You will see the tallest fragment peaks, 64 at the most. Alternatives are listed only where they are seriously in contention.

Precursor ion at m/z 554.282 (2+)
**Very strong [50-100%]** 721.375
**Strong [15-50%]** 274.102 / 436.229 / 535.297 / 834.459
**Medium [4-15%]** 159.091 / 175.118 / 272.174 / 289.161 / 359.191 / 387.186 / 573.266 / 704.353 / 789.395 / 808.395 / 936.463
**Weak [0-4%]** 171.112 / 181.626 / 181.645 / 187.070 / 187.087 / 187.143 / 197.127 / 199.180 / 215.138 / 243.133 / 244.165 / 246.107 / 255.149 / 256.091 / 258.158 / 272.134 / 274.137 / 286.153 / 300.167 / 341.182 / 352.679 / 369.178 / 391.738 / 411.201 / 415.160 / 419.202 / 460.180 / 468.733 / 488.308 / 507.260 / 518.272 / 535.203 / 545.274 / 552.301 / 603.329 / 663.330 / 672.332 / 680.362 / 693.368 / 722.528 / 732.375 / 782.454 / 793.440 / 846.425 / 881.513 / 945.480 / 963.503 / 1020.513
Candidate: SGEIWVFNR (firm, 99%)
Molecular formula: C51H74N14O14 | From protein: Target of rapamycin complex 1 subunit KOG1 (KOG1, P38873) | Residues: 187-195 | Species: Saccharomyces cerevisiae | Residues whose order the peaks leave open: S1-G2
Identified fragments:
- y1, 175.118
- y2, 289.161
- y3, 436.229
- y4, 535.297
- y5, 721.375
- y6, 834.459
- y7, 963.503
- b3, 274.102
- b4, 387.186
- b5, 573.266
- b6, 672.332
- y2-NH3, 272.134
- y3-NH3, 419.202
- y4-NH3, 518.272
- y5-NH3, 704.353
- y5-NH3(2+), 352.679
- b3-H2O, 256.091
- b4-H2O, 369.178
- a3, 246.107
- a4, 359.191
- precursor-H2O(2+), 545.274
- GE internal, 187.070
- EI-CO internal, 215.138
- EI internal, 243.133
- WV-CO internal, 258.158
- WV internal, 286.153
- immonium W, 159.091

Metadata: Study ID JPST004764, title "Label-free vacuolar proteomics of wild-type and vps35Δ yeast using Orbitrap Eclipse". Sampled organism(s): Saccharomyces cerevisiae. The sample: strain: BY4741; material: isolated vacuoles; genotype: vps35 deletion; time: stationary phase. The digestion used trypsin. Acquisition: HCD on Orbitrap Eclipse.